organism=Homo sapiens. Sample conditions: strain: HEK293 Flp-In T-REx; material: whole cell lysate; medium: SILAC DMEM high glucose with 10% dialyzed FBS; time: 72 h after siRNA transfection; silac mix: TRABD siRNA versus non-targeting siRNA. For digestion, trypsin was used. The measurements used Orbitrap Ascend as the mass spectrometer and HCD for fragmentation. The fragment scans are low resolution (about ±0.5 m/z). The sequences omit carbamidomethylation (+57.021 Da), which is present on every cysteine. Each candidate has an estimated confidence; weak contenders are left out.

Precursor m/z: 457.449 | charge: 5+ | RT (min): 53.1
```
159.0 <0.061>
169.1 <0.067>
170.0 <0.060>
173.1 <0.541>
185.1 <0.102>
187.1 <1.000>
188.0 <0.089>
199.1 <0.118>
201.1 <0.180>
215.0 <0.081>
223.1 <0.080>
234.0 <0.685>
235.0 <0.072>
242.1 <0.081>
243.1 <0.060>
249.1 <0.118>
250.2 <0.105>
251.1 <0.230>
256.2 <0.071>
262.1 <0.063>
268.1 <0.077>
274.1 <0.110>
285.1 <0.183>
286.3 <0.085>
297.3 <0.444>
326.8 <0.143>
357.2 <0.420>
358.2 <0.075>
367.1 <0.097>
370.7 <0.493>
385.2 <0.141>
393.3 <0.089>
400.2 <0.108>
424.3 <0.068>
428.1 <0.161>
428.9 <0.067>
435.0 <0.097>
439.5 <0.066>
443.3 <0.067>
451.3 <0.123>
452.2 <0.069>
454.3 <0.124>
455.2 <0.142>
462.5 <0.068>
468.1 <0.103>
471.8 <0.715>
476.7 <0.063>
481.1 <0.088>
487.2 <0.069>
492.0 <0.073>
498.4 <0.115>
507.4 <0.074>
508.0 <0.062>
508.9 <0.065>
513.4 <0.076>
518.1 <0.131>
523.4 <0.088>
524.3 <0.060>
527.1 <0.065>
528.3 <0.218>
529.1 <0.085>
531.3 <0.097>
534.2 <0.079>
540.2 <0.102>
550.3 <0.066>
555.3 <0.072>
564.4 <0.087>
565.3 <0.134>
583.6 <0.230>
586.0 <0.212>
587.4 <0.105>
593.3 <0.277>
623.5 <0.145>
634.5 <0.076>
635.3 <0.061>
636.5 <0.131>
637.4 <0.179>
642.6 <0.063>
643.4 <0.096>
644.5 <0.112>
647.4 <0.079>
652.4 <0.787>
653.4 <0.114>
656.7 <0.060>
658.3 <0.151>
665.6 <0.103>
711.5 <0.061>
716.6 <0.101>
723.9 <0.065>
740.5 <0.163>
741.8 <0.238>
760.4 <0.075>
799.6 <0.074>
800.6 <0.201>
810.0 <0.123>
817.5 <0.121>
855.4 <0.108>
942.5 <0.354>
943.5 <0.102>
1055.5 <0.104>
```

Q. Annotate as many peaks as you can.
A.
185.1  y1
357.2  y3
593.3  y5
297.3  y5(2+)
740.5  y6
370.7  y6(2+)
855.4  y7
942.5  y8
471.8  y8(2+)
1055.5  y9
741.8  y13(2+)
810.0  y14(2+)
215.0  b2
528.3  b5
268.1  y2-H2O
647.4  b6-H2O
187.1  a2
274.1  a3
358.2  y3 M+1
529.1  b5 M+1
943.5  y8 M+1

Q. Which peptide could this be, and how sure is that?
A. DVSLLHK[+8.0142]PTTQISDFHVATR[+10.0083]
Estimated confidence: 99%
Also possible: none in contention

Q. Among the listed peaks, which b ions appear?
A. b2 and b5.

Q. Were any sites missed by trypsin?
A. No missed sites.